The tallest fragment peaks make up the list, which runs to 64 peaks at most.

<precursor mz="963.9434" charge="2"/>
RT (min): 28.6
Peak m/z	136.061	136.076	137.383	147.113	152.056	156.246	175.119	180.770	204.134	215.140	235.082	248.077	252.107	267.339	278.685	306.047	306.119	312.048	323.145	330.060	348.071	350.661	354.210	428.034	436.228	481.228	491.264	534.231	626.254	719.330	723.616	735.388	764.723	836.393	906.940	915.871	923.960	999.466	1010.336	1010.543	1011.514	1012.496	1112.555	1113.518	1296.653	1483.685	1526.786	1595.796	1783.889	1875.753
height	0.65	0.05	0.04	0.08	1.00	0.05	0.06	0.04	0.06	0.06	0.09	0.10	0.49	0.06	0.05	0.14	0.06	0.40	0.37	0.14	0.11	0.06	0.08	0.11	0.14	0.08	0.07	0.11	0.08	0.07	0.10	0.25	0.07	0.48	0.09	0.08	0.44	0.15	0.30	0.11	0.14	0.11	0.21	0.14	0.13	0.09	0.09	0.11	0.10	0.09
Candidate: NHAIDLALY(ph)PLGSCTMK
Certainty: 90%
Formula: C81H132N21O27PS2 | Theoretical neutral mass: 1925.8781 Da | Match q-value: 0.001 | Organism: Caulobacter vibrioides | Observed mass: 1925.872 Da | Stretches of unproven order: D5-A7, L8-Y9, P10-L11, G12-M16
Fragment ions: 136.076 is Y immonium | 147.113 is y1 | 235.082 is b2-17 | 252.107 is b2 | 306.119 is b3-17 | 323.145 is b3 | 436.228 is b4 | 534.231 is b5-17 | 626.254 is y6 | 735.388 is b7 | 836.393 is y8 | 906.940 is y16^2

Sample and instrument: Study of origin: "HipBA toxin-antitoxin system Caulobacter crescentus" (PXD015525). The sample originates from Caulobacter vibrioides NA1000. Sample conditions: strain: NA1000; material: cells; genotype: wild type; time: exponential phase; medium: PYE; extract: SCX fraction, IMAC phosphopeptide enrichment. Proteolytic enzyme: trypsin. MS instrument: Q Exactive | fragmentation: HCD.